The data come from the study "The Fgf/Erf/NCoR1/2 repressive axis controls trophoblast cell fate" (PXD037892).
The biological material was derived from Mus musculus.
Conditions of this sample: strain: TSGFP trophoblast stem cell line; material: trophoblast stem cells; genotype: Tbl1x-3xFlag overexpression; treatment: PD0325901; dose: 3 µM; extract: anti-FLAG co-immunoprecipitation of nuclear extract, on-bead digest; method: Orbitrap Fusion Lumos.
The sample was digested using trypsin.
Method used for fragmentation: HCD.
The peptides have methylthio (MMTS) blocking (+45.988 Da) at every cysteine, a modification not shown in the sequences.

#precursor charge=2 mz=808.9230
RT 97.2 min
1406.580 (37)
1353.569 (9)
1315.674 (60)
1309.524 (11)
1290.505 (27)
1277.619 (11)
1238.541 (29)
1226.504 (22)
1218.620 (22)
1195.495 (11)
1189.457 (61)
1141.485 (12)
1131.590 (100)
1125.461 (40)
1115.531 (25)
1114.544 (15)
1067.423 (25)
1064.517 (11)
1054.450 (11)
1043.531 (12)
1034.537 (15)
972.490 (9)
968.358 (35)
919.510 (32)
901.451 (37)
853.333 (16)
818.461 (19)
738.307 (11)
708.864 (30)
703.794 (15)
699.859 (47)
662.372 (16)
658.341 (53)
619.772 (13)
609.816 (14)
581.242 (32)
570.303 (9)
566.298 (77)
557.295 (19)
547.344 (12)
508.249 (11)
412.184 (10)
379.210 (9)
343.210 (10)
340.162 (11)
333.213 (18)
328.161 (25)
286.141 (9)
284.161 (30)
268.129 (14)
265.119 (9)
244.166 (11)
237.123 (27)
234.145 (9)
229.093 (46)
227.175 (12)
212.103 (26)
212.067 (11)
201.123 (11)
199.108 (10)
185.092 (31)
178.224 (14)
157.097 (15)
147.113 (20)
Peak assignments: {"147.113": "y1", "157.097": "internal GV", "185.092": "internal PS", "199.108": "internal TP", "201.123": "b2", "268.129": "internal STP-H2O", "284.161": "b3-H2O", "286.141": "internal STP", "333.213": "y3", "547.344": "y5", "557.295": "y11-H2O++", "566.298": "y11++", "609.816": "y12++", "658.341": "y13++", "662.372": "y6", "699.859": "y14-H2O++", "708.864": "y14++", "818.461": "y8", "919.510": "y9", "1034.537": "y10", "1131.590": "y11", "1218.620": "y12", "1315.674": "y13"}
Best match: LSTPSPDTGVDTISVK - very strong, 99%
Bonds covered: 11 of 15; Source protein: Bromodomain PHD finger transcription factor (Bptf, A2A654); Organism: Mus musculus; Measured neutral mass: 1615.831 Da; Order taken from the database: L1-S2, G9-V10, T12-I13, S14-V15